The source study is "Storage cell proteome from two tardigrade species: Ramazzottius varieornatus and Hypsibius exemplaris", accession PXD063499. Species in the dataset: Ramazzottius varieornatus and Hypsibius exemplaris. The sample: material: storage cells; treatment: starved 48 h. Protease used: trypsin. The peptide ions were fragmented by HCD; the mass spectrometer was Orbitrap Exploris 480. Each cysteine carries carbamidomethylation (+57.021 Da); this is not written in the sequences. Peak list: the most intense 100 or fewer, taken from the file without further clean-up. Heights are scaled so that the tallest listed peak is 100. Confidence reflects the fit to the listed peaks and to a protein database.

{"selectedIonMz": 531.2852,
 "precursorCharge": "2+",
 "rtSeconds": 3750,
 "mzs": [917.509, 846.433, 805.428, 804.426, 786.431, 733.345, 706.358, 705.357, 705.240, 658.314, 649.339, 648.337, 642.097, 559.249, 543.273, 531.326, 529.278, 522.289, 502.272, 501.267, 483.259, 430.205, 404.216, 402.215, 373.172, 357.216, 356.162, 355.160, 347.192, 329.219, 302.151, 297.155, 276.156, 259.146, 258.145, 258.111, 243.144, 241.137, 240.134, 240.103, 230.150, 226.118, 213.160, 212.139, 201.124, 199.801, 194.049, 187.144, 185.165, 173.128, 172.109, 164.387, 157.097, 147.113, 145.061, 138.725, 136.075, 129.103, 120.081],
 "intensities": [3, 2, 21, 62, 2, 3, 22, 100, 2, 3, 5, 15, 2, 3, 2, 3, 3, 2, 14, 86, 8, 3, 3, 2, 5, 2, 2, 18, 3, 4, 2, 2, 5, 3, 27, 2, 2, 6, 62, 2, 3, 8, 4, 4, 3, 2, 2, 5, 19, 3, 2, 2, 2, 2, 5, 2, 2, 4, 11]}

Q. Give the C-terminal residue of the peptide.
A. K (lysine).

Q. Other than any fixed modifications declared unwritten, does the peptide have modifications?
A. No modifications to list.

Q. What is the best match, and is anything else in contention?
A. GSIVGFPGAEK
How sure: 0.99
Also possible: none close

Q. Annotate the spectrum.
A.
120.081,imm(F)
129.103,y1-H2O
145.061,b2
147.113,y1
157.097,internal VG
173.128,internal SI-CO
185.165,internal IV-CO
201.124,internal SI
213.160,internal IV
226.118,internal PGA
230.150,a3
240.134,b3-H2O
241.137,b3-H2O isotope
258.145,b3
259.146,b3 isotope
276.156,y2
302.151,internal GFP
329.219,a4
347.192,y3
355.160,internal PGAE
356.162,internal PGAE isotope
357.216,b4
404.216,y4
483.259,y5-H2O
501.267,y5
502.272,y5 isotope
648.337,y6
649.339,y6 isotope
705.357,y7
706.358,y7 isotope
804.426,y8
805.428,y8 isotope
917.509,y9